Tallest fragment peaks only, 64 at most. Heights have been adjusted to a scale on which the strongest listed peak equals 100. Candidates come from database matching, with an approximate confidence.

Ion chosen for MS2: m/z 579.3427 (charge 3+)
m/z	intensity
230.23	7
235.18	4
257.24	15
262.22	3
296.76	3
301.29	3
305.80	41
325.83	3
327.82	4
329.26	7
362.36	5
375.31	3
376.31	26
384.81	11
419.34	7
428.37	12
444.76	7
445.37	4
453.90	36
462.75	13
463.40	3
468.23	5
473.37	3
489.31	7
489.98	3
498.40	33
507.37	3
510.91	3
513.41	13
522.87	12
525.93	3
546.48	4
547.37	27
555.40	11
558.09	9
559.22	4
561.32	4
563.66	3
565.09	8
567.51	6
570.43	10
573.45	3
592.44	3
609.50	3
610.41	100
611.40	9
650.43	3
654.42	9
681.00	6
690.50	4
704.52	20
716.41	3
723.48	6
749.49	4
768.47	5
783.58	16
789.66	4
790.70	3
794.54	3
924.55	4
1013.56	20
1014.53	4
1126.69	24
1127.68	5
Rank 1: [+229.1629]-VPEVNSSALPHK[+229.1629]
Probability correct: 99%
Other contenders: none
Precursor error: +1.6 ppm
Share of listed intensity explained: 63%
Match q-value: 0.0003
From protein: Nuclear factor interleukin-3-regulated protein (NFIL3, Q16649)
Position in protein: 315-326
Taxon: Homo sapiens
Neutral mass: 1735.006 Da
Order taken from the database: P2-E3
Fragment ions:
y3 610.41
y3^2 305.80
b8-18^2 498.40
y1 376.31
b9 1126.69
b8 1013.56
y11^2 704.52
y2^2 257.24
y2 513.41
b7-18^2 462.75
b6^2 428.37
b3 555.40
b5^2 384.81
y3 isotope 611.40
b4 654.42
b1 329.26
y4 723.48
b11^2 681.00
b9 isotope 1127.68
b5 768.47
b7-18 924.55
b8 isotope 1014.53
y5 794.54
a1 301.29
y3-18 592.44
b8^2 507.37

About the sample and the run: The analysed material came from Homo sapiens. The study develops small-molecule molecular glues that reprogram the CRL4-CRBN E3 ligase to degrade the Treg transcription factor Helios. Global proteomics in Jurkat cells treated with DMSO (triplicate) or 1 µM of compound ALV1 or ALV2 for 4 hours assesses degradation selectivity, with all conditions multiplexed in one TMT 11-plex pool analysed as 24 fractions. Conditions of this sample: run type: fraction series; strain: Jurkat; material: cells; health: T-cell acute lymphoblastic leukemia cell line; time: 4 hours; tmt channels: vehicle (DMSO) x3, ALV1 1 µM, ALV2 1 µM; fraction: 7. Proteins were proteolysed with trypsin. The instrument was Orbitrap Fusion Lumos, and the fragmentation method was CID. Low-resolution MS/MS; allow 0.5 m/z on fragment masses.